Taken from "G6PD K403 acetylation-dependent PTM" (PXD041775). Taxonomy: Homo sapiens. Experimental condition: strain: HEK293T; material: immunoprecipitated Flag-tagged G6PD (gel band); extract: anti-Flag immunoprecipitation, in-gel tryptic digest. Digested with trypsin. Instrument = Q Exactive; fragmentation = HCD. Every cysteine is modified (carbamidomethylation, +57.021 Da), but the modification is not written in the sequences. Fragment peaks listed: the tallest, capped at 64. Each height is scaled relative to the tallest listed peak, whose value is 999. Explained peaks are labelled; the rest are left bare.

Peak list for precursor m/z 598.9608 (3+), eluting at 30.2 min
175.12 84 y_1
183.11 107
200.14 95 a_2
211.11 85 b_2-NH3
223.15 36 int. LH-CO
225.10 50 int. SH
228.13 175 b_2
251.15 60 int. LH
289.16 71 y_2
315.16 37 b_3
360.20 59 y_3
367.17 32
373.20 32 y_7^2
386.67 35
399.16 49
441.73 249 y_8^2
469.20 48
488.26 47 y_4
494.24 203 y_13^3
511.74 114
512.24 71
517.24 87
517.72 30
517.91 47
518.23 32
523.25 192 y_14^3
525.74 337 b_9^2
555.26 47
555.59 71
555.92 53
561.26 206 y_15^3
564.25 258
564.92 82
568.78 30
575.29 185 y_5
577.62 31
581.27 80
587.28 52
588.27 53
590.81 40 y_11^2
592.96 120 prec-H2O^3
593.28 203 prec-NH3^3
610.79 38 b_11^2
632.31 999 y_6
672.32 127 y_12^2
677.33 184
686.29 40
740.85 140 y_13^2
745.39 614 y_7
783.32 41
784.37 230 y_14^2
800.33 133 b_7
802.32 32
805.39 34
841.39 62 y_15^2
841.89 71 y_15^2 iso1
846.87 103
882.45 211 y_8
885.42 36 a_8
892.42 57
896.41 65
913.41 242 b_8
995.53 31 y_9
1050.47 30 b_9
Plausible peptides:
1) LNSHM(diox)NALHLGSQANR (90%)
PTMs: dioxidation on M5
Chemical formula: C72H119N27O25S
Share of listed intensity explained: 74%
Bonds covered: 14 of 15
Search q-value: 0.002
Source protein: Glucose-6-phosphate 1-dehydrogenase (G6PD, P11413)
Position in protein: 121-136
Protein's organism: Homo sapiens
Order taken from the database: N6-A7